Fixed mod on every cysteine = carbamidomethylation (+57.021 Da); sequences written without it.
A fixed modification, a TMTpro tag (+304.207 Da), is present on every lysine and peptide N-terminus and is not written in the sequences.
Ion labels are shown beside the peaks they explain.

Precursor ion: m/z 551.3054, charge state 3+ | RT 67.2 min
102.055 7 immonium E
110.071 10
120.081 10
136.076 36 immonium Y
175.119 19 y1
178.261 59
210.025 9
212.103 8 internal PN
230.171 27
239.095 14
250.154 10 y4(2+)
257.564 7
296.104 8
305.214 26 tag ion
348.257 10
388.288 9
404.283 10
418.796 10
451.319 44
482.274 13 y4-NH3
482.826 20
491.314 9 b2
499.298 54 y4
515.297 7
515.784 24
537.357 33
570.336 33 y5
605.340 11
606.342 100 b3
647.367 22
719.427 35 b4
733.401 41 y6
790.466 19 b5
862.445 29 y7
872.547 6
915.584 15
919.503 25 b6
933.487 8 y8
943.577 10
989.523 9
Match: SVDLAEYAPNLR (0.99)
PTMs: only the fixed ones
Error: +2.5 ppm
Share of listed intensity explained: 55%
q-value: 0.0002
Neutral mass: 1650.894 Da
Order taken from the database: S1-V2, P9-L11

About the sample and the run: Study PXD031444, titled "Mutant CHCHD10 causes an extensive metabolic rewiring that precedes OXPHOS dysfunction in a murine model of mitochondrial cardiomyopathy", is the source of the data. The sample was prepared from Mus musculus. Sample conditions: material: heart. Peptides were generated by digestion with trypsin. The instrument was Orbitrap Fusion Lumos, and the fragmentation method was HCD.